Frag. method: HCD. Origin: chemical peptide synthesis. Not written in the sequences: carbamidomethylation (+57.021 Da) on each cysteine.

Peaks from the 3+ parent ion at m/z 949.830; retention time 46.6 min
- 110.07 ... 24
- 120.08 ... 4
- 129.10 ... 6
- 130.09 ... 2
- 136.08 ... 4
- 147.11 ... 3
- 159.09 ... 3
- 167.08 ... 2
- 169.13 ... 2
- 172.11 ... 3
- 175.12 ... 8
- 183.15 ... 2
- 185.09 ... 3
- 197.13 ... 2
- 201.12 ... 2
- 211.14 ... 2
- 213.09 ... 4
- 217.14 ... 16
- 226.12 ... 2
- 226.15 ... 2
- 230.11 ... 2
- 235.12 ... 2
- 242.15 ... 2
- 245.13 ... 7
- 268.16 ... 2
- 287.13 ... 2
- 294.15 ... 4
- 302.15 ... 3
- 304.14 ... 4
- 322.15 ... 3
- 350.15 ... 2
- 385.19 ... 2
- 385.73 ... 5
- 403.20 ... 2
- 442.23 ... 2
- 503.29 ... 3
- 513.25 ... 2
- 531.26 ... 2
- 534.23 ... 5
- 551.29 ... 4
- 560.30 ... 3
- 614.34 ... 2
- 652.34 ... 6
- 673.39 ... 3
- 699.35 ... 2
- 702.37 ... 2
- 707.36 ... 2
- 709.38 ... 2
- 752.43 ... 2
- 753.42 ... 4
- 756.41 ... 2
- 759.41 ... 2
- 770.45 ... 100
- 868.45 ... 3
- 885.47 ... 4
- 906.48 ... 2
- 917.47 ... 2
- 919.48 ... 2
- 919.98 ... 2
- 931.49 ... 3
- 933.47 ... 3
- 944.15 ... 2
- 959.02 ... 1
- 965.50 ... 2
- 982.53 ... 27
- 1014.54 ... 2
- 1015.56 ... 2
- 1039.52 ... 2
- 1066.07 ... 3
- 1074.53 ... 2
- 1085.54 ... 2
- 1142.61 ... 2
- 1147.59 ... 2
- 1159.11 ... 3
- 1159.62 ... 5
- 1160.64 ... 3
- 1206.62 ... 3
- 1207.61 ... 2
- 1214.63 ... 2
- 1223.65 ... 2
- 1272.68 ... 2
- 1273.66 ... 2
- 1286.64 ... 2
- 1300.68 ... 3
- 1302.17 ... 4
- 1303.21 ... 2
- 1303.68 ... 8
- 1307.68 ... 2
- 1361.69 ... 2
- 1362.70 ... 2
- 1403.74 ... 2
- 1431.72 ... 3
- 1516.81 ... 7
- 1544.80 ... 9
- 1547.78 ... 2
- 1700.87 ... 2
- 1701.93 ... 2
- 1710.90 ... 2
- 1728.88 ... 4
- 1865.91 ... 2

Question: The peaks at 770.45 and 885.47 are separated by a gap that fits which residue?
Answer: gap=115.02; residue=aspartate (D); residue mass=115.03

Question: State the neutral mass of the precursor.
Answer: Subtract 1.00728 from the m/z and multiply the result by 3: 2846.468 Da.

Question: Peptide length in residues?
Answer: Residues: 26.

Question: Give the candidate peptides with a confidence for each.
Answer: MLGTQWTLARCLLPSHPDPGLAGSLR
Match probability: 99%

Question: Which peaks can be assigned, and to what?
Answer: y1 175.12; y5 503.29; y7 673.39; y8 770.45; y8²⁺ 385.73; y9 885.47; y10 982.53; y11²⁺ 560.30; y12 1206.62; y13 1303.68; y13²⁺ 652.34; y18²⁺ 959.02; y19²⁺ 1015.56; y20²⁺ 1066.07; y21²⁺ 1159.11; y23²⁺ 1273.66; y24²⁺ 1302.17; b2 245.13; b3 302.15; b4 403.20; b5 531.26; b8 931.49; b12 1431.72; b13 1544.80; b15 1728.88; b16²⁺ 933.47; b18²⁺ 1039.52; y8-H2O 752.43; y8-NH3 753.42; y9-NH3 868.45; y10-NH3 965.50; y11-H2O²⁺ 551.29; y13-NH3 1286.64; y15-H2O²⁺ 756.41; y22-NH3²⁺ 1214.63; b4-H2O 385.19; b5-H2O 513.25; b12-H2O²⁺ 707.36; b15-H2O 1710.90; a2 217.14; a13 1516.81; prec-NH3³⁺ 944.15; int PS-H2O 167.08; int LP-CO 183.15; int PS 185.09; int SL 201.12; int LP 211.14; int PD 213.09; int TQ 230.11; int HP 235.12; int GLA 242.15; int PGL 268.16; int GTQ 287.13; int PSH-H2O 304.14; int PSH 322.15; int HPD 350.15; int PSHPD 534.23; immonium H 110.07; immonium W 159.09; y21²⁺ 13C 1159.62

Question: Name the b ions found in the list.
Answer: b2, b3, b4, b5, b8, b12, b13, b15, b16 and b18.

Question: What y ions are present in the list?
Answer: y1, y5, y7, y8, y9, y10, y11, y12, y13, y18, y19, y20, y21, y23 and y24.

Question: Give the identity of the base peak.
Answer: m/z 770.45 is labelled y8, which refers to the last 8 residues (PGLAGSLR), charge 1+.